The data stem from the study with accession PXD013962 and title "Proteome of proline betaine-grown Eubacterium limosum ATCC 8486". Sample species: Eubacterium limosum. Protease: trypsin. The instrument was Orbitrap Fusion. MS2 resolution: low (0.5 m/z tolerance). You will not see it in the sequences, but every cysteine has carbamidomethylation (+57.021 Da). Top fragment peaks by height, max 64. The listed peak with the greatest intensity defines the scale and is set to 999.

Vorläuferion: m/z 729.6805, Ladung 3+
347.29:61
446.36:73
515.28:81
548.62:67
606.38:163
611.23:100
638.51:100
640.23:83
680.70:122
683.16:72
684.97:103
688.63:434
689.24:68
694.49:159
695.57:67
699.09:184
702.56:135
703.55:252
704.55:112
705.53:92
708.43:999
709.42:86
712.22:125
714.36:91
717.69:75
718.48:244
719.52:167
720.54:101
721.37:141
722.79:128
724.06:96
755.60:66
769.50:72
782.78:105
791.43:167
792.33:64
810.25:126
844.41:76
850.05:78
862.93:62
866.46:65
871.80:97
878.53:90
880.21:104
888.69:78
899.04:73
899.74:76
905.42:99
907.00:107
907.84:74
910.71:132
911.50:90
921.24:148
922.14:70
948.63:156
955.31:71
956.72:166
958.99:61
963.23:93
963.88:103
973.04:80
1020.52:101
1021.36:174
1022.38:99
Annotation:
ion	m/z
y3	347.29
y4	446.36
y5	606.38
y8	948.63
y9^2	548.62
b14^2	791.43
b15^2	871.80
b16^2	921.24
b17^2 or y17-18^2	956.72
b18^2 or y18-18^2	1021.36
precursor-18^3	724.06
Sequences that fit:
  KEGFDDIAESFTQICVAEK | 0.99
Elemental formula: C95H147N23O34S
Calculated monoisotopic mass: 2186.0202 Da
Bond coverage: 5 of 18
Protein match: Rubrerythrin family protein (B2M23_00375, A0AAC9QQV6)
Protein positions: 117-135
Protein's organism: Eubacterium limosum
Neutral mass: 2186.020 Da
Residues whose order the peaks leave open: K1-S10, T12-I14, A17-K19